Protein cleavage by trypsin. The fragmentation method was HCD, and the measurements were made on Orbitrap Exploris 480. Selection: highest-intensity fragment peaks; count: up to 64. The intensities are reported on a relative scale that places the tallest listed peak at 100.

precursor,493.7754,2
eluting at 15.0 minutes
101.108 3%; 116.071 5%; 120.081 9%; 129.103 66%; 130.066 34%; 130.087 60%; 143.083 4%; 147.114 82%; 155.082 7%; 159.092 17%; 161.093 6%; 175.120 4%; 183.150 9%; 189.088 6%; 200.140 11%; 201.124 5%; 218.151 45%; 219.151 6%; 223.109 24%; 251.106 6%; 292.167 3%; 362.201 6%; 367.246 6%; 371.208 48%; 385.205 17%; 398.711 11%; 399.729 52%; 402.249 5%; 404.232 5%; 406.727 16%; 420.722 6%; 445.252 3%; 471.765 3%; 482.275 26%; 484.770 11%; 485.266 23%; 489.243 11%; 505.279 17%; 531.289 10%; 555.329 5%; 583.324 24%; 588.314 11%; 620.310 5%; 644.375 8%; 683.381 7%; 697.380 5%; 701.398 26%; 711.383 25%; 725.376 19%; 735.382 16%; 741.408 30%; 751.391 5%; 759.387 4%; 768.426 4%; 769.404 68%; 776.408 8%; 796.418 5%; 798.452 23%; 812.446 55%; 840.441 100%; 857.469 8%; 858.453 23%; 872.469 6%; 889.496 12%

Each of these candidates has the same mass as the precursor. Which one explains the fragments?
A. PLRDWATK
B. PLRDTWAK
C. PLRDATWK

B, namely PLRDTWAK. b and y ions matched to peaks: 10 for A, 16 for B and 10 for C.

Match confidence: 0.99
Assignments: 101.108 is imm K, 129.103 is y1-H2O, 130.087 is y1-NH3, 147.114 is y1, 159.092 is imm W, 183.150 is a2, 200.140 is y2-H2O, 201.124 is y2-NH3, 218.151 is y2, 292.167 is b5++, 367.246 is b3, 385.205 is b6++, 404.232 is y3, 420.722 is b7++, 445.252 is y7++, 482.275 is b4, 484.770 is parent-H2O++, 485.266 is parent-NH3++, 505.279 is y4, 555.329 is a5, 583.324 is b5, 620.310 is y5, 741.408 is a6, 751.391 is b6-H2O, 759.387 is y6-NH3, 769.404 is b6, 776.408 is y6, 812.446 is a7, 840.441 is b7, 872.469 is y7-NH3, 889.496 is y7